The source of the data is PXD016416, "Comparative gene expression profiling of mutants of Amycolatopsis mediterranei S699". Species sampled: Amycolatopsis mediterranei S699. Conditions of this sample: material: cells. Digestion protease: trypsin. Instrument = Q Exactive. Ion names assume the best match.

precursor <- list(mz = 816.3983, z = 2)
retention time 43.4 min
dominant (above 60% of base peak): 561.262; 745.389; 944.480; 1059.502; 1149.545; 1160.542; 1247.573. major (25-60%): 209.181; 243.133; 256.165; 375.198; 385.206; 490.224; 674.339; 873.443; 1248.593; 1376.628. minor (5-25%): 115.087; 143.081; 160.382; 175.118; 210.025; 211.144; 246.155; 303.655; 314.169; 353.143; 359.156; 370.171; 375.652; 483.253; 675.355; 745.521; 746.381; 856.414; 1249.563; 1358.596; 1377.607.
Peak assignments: 175.118: y1, 246.155: y2, 375.198: y3, 490.224: y4, 561.262: y5, 674.339: y6, 745.389: y7, 873.443: y8, 944.480: y9, 1059.502: y10, 1160.542: y11, 1247.573: y12, 1376.628: y13, 143.081: b2, 256.165: b3, 385.206: b4, 856.414: y8-NH3, 115.087: a2, 243.133: int LE, 314.169: int ALE
Rank 1: AALESTDAQALADEAR
Estimated probability: 99%
Lower-ranked matches: none
Mods: none
Formula: C66H110N20O28
Intensity explained: 73%
Bonds covered: 14 of 15
Protein: Uncharacterized protein (RAM_00800, A0A9R0U5J7)
Location: 203-218
Organism: Amycolatopsis mediterranei
Neutral mass: 1630.782 Da
Order taken from the database: none